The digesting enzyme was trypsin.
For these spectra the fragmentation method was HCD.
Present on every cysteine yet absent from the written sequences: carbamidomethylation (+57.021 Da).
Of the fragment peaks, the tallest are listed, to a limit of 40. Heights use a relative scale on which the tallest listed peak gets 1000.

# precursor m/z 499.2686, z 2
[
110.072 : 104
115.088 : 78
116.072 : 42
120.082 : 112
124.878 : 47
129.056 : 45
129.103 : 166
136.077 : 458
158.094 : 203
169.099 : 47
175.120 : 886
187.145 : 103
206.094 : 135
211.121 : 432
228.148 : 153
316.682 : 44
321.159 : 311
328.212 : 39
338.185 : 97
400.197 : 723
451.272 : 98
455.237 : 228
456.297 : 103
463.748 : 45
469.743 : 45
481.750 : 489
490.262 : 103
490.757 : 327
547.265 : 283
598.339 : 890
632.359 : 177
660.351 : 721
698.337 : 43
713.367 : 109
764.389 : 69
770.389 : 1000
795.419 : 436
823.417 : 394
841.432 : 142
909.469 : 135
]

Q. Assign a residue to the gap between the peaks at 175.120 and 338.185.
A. That is a gap of 163.065, so it matches tyrosine (Y) (residue mass 163.063).

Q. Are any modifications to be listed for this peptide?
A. None.

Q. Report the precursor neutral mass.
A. From (m/z − 1.00728) × 2 we get 996.523 Da.

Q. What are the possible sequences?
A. ARGDFLYR
Confidence: almost certain, 99%

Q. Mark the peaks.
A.
770.389: y6
598.339: y4
175.120: y1
400.197: b4
660.351: b6
136.077: immonium Y
795.419: a7
211.121: b2-NH3
823.417: b7
490.757: parent-NH3^2
321.159: y2-NH3
547.265: b5
455.237: y7-NH3^2
158.094: y1-NH3
632.359: a6
228.148: b2
909.469: y7-NH3
120.082: immonium F
713.367: y5
490.262: parent-H2O^2
451.272: y3
338.185: y2
463.748: y7^2

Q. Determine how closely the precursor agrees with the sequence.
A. The m/z calculates to 499.2643, so the error is +8.5 ppm.

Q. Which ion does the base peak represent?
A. m/z 770.389 represents y6, namely the last 6 residues (GDFLYR), charge 1+.

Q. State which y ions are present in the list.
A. y1, y2, y3, y4, y5, y6 and y7.

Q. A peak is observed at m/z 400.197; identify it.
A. mz=400.197; ion=b4; description=the first 4 residues (ARGD), charge 1+